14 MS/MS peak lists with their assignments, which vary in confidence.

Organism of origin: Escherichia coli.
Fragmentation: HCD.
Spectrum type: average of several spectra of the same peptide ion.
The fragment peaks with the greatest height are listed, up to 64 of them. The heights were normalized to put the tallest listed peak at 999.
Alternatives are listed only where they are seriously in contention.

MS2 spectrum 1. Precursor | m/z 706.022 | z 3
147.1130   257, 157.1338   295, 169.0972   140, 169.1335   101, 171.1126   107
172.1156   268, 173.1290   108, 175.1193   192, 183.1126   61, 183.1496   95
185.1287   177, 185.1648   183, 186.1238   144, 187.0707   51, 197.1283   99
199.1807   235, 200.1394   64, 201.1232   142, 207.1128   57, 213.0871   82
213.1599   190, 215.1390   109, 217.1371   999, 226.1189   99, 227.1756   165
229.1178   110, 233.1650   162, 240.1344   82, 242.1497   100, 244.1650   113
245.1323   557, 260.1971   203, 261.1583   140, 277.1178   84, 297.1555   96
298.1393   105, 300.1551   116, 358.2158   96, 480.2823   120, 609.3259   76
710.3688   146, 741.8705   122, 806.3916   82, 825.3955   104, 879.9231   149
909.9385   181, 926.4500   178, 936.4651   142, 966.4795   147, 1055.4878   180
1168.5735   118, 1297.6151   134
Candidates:
- MLIFEGKEIETDTEGYLK: 0.99
Modifications: none; Molecular formula: C95H150N20O32S; Protein match: Sulfurtransferase TusE (tusE, P0AB18)
Ion assignments:
y1 147.11
y2 260.20
y4 480.28
y5 609.33
y6 710.37
y7 825.40
y8 926.45
y9 1055.49
y10 1168.57
y11 1297.62
y13²⁺ 741.87
y14²⁺ 806.39
y15²⁺ 879.92
y16²⁺ 936.47
b2 245.13
b3 358.22
a2 217.14
internal-GK 186.12
internal-EG 187.07
internal-LI-CO 199.18
internal-LI 227.18
internal-IF-CO 233.17
internal-IF 261.16
internal-FE 277.12

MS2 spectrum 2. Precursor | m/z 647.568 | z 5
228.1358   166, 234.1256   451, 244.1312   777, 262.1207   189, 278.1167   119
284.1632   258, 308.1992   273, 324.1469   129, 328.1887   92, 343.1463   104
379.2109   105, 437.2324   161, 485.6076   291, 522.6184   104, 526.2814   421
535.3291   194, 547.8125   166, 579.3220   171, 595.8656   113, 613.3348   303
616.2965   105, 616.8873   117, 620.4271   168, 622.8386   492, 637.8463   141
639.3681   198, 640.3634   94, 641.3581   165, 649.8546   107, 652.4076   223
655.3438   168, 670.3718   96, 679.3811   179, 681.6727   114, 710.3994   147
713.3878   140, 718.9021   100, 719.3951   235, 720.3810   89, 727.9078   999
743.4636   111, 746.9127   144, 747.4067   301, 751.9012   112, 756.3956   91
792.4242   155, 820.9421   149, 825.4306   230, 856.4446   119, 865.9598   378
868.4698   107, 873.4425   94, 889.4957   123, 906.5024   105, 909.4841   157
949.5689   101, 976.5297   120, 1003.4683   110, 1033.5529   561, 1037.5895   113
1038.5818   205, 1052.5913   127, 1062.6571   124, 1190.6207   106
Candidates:
- LPLALRPGMLIGALSFEPLSGPAARPYNRR: 0.90
Modifications: none; Molecular formula: C147H241N43O37S
Ion assignments:
y10²⁺ 579.32
y11²⁺ 622.84
y12²⁺ 679.38
y13²⁺ 727.91
y13³⁺ 485.61
y14²⁺ 792.42
y15²⁺ 865.96
y16²⁺ 909.48
b9 949.57
b10 1062.66
b12²⁺ 616.89
b13²⁺ 652.41
y12-H2O²⁺ 670.37
y13-H2O²⁺ 718.90
y13-NH3²⁺ 719.40
b15-H2O²⁺ 743.46

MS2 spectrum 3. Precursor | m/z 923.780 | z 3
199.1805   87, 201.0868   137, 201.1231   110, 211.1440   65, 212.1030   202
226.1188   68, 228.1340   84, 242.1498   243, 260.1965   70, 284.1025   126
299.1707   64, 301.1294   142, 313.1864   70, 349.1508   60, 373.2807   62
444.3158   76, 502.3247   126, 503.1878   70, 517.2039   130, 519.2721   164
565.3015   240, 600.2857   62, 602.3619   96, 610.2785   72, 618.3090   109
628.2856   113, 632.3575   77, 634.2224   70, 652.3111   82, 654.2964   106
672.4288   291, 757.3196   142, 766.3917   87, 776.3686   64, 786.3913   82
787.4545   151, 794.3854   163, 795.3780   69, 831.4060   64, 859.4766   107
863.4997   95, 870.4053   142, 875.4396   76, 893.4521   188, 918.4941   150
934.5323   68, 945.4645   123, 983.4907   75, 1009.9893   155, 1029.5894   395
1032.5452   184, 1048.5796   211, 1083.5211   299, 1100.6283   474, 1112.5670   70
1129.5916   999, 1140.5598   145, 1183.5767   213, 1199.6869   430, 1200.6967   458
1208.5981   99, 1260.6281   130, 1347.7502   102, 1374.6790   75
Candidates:
- LQAGGYGFVISDWN[+0.9840]MPNMDGLELLK: 0.99
Modifications: deamidation on N14; Molecular formula: C125H189N29O38S2; Protein match: Chemotaxis protein CheY (cheY, P0AE67)
Ion assignments:
y2 260.20
y3 373.28
y4 502.32
y6 672.43
y7 787.45
y8 918.49
y9 1032.55
y10 1129.59
y10²⁺ 565.30
y11 1260.63
b2 242.15
b3 313.19
b8 794.39
b9 893.45
b12 1208.60
y10-NH3 1112.57
b8-H2O 776.37
b9-H2O 875.44
a8 766.39
internal-AGGY 349.15
b8 iso1 795.38

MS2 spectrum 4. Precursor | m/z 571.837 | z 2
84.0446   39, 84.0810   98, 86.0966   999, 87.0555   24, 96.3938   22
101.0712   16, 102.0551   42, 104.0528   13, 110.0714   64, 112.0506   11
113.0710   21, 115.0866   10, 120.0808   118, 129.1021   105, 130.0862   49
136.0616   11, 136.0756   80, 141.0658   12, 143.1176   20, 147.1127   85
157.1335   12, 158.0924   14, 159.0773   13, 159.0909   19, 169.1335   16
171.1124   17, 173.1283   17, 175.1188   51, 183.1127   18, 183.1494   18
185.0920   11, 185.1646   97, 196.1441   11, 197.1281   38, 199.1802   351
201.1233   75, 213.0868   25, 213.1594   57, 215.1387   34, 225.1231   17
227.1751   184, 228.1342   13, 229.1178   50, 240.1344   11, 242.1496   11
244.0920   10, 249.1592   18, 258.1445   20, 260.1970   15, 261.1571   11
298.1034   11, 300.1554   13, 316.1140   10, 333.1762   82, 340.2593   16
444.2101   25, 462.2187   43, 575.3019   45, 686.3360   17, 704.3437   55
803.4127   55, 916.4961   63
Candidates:
- LLLVELEGEK: 0.99
Modifications: none; Molecular formula: C52H91N11O17
Ion assignments:
y1 147.11
y3 333.18
y4 462.22
y5 575.30
y6 704.34
y7 803.41
y8 916.50
b2 227.18
b3 340.26
y1-H2O 129.10
y1-NH3 130.09
y2-H2O 258.14
y4-H2O 444.21
y6-H2O 686.34
a2 199.18
internal-LV-CO 185.16
internal-VE-CO 201.12
internal-LV 213.16
internal-VE 229.12
internal-EGE-H2O 298.10
internal-LEG 300.16
internal-EGE 316.11
Imm-E-H2O 84.04
Imm-K-NH3 84.08
Imm-L/I 86.10
Imm-E 102.06

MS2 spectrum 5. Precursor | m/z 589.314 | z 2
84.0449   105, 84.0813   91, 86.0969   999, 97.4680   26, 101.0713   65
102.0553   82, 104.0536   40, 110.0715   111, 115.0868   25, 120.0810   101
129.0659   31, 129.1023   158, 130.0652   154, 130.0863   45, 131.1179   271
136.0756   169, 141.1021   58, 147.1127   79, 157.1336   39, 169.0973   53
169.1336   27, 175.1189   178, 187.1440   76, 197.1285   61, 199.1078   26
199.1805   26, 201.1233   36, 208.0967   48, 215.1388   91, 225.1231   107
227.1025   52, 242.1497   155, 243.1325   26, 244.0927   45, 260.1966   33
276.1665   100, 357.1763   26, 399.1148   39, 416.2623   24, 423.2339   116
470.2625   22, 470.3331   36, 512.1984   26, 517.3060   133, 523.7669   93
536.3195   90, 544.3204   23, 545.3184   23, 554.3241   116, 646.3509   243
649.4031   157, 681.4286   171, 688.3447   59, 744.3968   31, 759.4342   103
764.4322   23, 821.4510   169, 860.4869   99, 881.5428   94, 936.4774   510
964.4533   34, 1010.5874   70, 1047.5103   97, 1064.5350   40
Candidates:
- LQDGDLLFTR: 0.99
Modifications: none; Molecular formula: C52H84N14O17; Protein match: Type I restriction enzyme EcoKI specificity subunit (hsdS, P05719)
Ion assignments:
y1 175.12
y2 276.17
y3 423.23
y4 536.32
y5 649.40
y6 764.43
y7 821.45
y8 936.48
y9 1064.54
b2 242.15
b3 357.18
y9-NH3 1047.51
y9-H2O²⁺ 523.77
b2-NH3 225.12
b5-NH3 512.20
internal-QD 244.09
Imm-Q-NH3 84.04
Imm-L/I 86.10
Imm-Q 101.07
Imm-F 120.08

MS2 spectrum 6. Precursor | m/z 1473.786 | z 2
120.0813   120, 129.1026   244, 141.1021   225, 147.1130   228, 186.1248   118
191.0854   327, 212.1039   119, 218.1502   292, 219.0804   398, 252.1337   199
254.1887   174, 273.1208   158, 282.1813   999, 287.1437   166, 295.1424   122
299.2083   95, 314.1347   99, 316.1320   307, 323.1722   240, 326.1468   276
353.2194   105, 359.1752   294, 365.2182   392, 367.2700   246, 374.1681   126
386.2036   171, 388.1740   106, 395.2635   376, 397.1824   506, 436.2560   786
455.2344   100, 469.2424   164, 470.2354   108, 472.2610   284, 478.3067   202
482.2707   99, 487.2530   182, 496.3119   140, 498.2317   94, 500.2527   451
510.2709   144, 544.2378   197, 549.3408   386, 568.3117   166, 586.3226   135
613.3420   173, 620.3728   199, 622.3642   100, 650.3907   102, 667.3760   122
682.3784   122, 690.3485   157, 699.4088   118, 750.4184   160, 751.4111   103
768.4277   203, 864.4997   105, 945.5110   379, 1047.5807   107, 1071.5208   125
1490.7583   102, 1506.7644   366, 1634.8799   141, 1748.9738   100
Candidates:
- M[+15.9949]APALLTGN[+0.9840]TIVIKPSEFTPNNAIAFAK: 0.90
Modifications: oxidation on M1 and deamidation on N9; Molecular formula: C134H216N32O40S; Protein match: Lactaldehyde dehydrogenase (aldA, P25553)
Ion assignments:
y1 147.11
y2 218.15
y3 365.22
y4 436.26
y5 549.34
y6 620.37
y9 945.51
y14 1506.76
y15 1634.88
b2 219.08
b3 316.13
b5 500.25
b6 613.34
y1-H2O 129.10
b3-CH4SO 252.13
b4-CH4SO 323.17
b7-CH4SO 650.39
a2 191.09
a5 472.26
internal-PAL 282.18
internal-PSE 314.13
internal-PNN 326.15
internal-APAL 353.22
internal-PALL 395.26
internal-PNNA 397.18
internal-PALLT 496.31
internal-PNNAI 510.27
Imm-F 120.08

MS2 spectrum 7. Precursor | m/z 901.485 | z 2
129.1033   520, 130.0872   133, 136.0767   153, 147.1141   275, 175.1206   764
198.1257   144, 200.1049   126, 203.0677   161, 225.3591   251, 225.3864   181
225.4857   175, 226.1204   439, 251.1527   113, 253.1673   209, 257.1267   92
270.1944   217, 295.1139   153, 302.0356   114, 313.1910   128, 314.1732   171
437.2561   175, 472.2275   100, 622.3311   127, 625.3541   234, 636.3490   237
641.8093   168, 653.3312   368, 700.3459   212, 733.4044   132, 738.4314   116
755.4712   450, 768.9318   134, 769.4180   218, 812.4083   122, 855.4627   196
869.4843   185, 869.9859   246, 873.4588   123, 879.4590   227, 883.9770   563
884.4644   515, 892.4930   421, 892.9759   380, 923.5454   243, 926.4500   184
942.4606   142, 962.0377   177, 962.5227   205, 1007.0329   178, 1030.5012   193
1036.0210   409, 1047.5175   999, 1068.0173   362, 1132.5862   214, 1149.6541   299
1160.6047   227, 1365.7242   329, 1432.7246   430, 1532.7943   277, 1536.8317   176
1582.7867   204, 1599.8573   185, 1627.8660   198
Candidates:
- LRGLMAIPAPESEYVR: 0.90
Modifications: none; Molecular formula: C80H132N22O23S; Protein match: Pyridoxal phosphate homeostasis protein (yggS, P67080)
Ion assignments:
y1 175.12
y3 437.26
y5 653.33
y9 1047.52
y10 1160.60
y14 1532.79
b2 270.19
b7 755.47
b11 1149.65
b13 1365.72
b15 1627.87
y9-NH3 1030.50
b2-NH3 253.17
b6-NH3 625.35
b7-NH3 738.43
a15 1599.86
prec-H2O²⁺ 892.49
prec-NH3²⁺ 892.98
Imm-Y 136.08

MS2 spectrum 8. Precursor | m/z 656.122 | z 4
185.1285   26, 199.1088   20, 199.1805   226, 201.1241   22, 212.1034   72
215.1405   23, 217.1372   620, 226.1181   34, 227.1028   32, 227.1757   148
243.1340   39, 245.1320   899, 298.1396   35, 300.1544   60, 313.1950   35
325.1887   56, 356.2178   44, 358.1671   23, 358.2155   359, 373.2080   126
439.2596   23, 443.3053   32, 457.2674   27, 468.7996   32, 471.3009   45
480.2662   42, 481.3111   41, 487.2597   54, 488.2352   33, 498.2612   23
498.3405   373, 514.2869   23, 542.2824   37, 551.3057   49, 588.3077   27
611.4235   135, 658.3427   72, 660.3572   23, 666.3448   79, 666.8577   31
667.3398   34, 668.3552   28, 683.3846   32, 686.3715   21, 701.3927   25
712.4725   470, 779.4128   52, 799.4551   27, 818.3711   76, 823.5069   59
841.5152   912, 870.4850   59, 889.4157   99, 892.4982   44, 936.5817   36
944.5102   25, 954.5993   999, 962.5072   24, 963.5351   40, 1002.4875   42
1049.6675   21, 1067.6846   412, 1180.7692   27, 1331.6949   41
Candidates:
- LLPQVSLITPN[+0.9840]LPEAAALLDAPHAR: 0.90
Modifications: deamidation on N11; Molecular formula: C119H197N31O35; Protein match: Hydroxymethylpyrimidine/phosphomethylpyrimidine kinase (thiD, P76422)
Ion assignments:
y4 480.27
y5 551.31
y7 779.41
y8 892.50
y9 963.54
y13 1331.69
b2 227.18
a2 199.18

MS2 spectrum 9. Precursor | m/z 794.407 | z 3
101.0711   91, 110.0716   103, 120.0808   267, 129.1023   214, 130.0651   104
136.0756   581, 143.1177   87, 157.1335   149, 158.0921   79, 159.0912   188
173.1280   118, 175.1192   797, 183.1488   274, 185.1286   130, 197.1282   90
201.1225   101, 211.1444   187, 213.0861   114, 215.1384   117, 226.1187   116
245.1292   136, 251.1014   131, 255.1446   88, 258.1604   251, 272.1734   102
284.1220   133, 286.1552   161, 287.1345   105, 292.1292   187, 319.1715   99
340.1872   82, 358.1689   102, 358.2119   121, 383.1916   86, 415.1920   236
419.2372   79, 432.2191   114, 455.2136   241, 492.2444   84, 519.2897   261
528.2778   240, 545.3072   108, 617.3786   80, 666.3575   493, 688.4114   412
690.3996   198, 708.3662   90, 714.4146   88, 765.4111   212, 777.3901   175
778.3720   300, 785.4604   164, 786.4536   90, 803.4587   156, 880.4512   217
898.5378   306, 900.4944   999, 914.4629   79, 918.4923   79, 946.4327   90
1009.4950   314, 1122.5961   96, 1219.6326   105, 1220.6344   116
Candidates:
- LTMSTDN[+0.9840]SIYQLLPDAVVFPR: 0.90
Modifications: deamidation on N7; Molecular formula: C107H169N25O34S; Protein match: D-2-hydroxyglutarate dehydrogenase (ydiJ, P77748)
Ion assignments:
y1 175.12
y2 272.17
y3 419.24
y5 617.38
y6 688.41
y7 803.46
y8 900.49
b2 215.14
y1-NH3 158.09
y2-NH3 255.14
y18-H2O²⁺ 1009.50
b2-H2O 197.13
b4-H2O 415.19
b9-H2O 946.43
internal-PDA 284.12
internal-PDAV 383.19
internal-SIYQ 492.24
Imm-Q 101.07
Imm-F 120.08
Imm-Y 136.08

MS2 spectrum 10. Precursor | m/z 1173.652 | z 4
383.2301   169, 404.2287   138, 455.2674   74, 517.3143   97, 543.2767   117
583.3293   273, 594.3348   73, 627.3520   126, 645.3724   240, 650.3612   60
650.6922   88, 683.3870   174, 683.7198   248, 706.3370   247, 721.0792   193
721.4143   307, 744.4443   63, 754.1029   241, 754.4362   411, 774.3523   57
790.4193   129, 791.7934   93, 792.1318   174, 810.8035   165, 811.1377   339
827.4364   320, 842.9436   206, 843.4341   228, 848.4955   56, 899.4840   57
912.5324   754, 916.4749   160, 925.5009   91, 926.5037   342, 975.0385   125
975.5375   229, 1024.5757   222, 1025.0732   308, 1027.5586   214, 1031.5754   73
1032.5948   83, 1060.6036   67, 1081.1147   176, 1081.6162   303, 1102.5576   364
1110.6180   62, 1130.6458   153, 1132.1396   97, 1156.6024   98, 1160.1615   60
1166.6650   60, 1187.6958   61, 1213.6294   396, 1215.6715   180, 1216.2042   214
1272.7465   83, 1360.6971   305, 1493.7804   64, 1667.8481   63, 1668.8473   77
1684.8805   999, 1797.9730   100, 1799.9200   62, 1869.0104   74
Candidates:
- M[+15.9949]LNRYPLWKYVM[+15.9949]LIVVIVIGLLYALPNLFGEDPAVQITGAR: 0.90
Modifications: oxidation on M1 and oxidation on M12; Molecular formula: C222H352N52O55S2; Protein match: Protein translocase subunit SecD (secD, P0AG90)
Ion assignments:
y4 404.23
y5 517.31
y6 645.37
y7 744.44
y9 912.53
y10 1027.56
y11 1156.60
y12 1213.63
y13 1360.70
y16 1684.88
y16²⁺ 842.94
y17 1797.97
y17²⁺ 899.48
y18 1869.01
b12³⁺ 543.28
y16-NH3 1667.85
y16²⁺ iso1 843.43
y16-NH3 iso1 1668.85

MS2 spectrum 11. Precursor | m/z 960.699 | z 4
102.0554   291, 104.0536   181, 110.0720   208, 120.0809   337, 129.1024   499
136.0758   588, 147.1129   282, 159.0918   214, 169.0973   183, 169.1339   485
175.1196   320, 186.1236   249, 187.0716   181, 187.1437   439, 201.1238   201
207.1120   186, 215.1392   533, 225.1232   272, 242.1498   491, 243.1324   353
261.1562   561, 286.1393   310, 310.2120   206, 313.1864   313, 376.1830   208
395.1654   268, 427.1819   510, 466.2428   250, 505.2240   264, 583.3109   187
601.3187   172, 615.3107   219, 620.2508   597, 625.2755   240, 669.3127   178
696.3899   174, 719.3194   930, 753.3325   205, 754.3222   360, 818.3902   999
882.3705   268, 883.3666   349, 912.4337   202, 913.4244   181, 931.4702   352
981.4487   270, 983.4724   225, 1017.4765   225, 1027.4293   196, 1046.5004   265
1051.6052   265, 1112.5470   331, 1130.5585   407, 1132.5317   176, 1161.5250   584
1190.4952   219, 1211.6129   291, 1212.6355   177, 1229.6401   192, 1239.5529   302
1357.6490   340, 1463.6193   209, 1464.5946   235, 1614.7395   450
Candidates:
- LTIGTDIDTAEVLEEMGAEHVPC[+57.0215]PVDDIVVDEDN[+0.9840]K: 0.60
- something unlisted: 0.40
Ion assignments:
y1 147.11
b2 215.14
b6 601.32
b11 1130.56
y1-H2O 129.10
b3-H2O 310.21
b6-H2O 583.31
b7-H2O 696.39
b11-H2O 1112.55
b12-H2O 1211.61
a2 187.14
internal-GAEH 395.17
internal-PVDD 427.18
Imm-E 102.06
Imm-M 104.05
Imm-H 110.07
b12-H2O iso1 1212.64

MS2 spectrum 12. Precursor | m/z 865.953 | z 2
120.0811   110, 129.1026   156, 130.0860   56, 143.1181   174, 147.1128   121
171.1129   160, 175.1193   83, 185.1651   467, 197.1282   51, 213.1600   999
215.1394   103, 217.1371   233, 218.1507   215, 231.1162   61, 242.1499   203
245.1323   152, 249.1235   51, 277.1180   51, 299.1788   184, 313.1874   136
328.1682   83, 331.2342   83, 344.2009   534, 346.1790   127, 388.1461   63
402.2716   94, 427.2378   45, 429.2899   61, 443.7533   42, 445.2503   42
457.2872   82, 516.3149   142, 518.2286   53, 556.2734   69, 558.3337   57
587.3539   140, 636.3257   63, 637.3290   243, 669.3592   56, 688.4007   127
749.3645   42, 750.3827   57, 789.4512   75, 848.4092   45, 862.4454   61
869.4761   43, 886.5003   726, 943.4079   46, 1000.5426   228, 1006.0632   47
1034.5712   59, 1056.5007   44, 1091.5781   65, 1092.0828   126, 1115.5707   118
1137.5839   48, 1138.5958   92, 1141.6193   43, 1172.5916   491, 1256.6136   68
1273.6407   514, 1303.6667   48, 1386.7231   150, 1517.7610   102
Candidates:
- LVMLTGDN[+0.9840]PTTANAIAK: 0.99
Modifications: deamidation on N8; Molecular formula: C74H127N19O26S; Protein match: Copper-exporting P-type ATPase (copA, Q59385)
Ion assignments:
y1 147.11
y2 218.15
y3 331.23
y4 402.27
y5 516.31
y6 587.35
y7 688.40
y8 789.45
y9 886.50
y9²⁺ 443.75
b2 213.16
b3 344.20
b4 457.29
b5 558.33
y1-H2O 129.10
y1-NH3 130.09
y9-NH3 869.48
y13-H2O 1256.61
a2 185.17
a4 429.29
internal-LT-H2O 197.13
internal-LT 215.14
internal-ML-CO 217.14
internal-VM 231.12
internal-ML 245.13
internal-MLT-H2O 328.17
internal-MLT 346.18
internal-VMLT 445.25
internal-PTTANA 556.27

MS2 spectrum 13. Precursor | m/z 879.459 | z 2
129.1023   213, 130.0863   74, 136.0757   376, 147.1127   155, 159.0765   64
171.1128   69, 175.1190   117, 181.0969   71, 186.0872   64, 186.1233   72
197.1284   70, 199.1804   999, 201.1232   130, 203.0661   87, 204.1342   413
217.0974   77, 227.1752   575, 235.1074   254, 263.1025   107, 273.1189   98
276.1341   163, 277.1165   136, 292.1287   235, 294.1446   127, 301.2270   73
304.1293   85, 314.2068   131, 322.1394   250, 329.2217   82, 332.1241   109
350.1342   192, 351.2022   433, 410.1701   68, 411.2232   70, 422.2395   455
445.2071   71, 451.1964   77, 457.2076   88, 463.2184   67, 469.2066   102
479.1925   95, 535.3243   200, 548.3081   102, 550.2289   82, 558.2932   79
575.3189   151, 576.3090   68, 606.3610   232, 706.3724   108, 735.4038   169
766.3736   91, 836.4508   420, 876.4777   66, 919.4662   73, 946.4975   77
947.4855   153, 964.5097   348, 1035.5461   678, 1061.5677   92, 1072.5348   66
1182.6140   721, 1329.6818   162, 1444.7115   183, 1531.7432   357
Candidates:
- LLSN[+0.9840]FFAQTEALAFGK: 0.99
Modifications: deamidation on N4; Molecular formula: C83H124N18O24; Protein match: Glucose-6-phosphate isomerase (pgi, P0A6T1)
Ion assignments:
y1 147.11
y2 204.13
y3 351.20
y4 422.24
y5 535.32
y6 606.36
y7 735.40
y8 836.45
y9 964.51
y10 1035.55
y11 1182.61
y12 1329.68
y13 1444.71
y14 1531.74
y14²⁺ 766.37
b2 227.18
b3 314.21
y1-H2O 129.10
y1-NH3 130.09
y2-H2O 186.12
y9-H2O 946.50
y9-NH3 947.49
b4-H2O 411.22
b5-H2O 558.29
a2 199.18
internal-LS 201.12
internal-SN[+0.9840] 203.07
internal-N[+0.9840]F-CO 235.11
internal-N[+0.9840]F 263.10
internal-AFG 276.13
internal-SN[+0.9840]F-H2O 332.12
internal-SN[+0.9840]F 350.13
internal-N[+0.9840]FF 410.17
internal-LSN[+0.9840]F 463.22

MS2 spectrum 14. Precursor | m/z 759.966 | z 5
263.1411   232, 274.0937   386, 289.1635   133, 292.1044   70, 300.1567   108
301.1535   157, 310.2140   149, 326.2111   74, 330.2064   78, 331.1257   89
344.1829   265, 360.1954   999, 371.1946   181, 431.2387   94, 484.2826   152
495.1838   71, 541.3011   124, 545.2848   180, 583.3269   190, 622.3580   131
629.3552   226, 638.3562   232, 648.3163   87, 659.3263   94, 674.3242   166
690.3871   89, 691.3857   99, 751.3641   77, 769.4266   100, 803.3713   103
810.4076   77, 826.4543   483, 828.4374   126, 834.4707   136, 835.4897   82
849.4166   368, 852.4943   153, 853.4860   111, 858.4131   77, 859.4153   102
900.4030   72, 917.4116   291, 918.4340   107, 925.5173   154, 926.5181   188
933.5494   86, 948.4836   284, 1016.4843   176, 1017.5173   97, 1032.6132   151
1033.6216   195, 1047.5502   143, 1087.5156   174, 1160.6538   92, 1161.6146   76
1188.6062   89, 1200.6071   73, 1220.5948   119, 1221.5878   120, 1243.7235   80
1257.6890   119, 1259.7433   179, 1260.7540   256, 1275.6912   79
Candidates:
- MLVSQDKTTTDPMAVVDWIN[+0.9840]MFALAVNEENAAGGR: 0.90
Modifications: deamidation on N20; Molecular formula: C163H259N43O55S3; Protein match: L-serine dehydratase 2 (sdaB, P30744)
Ion assignments:
y3 289.16
y6 545.28
y8 803.37
y9 917.41
y10 1016.48
y11 1087.52
y12 1200.61
b4 431.24
b6 674.32
b11 1220.59
b12²⁺ 659.33
b14-H2O²⁺ 751.36
internal-SQD 331.13
b11 iso1 1221.59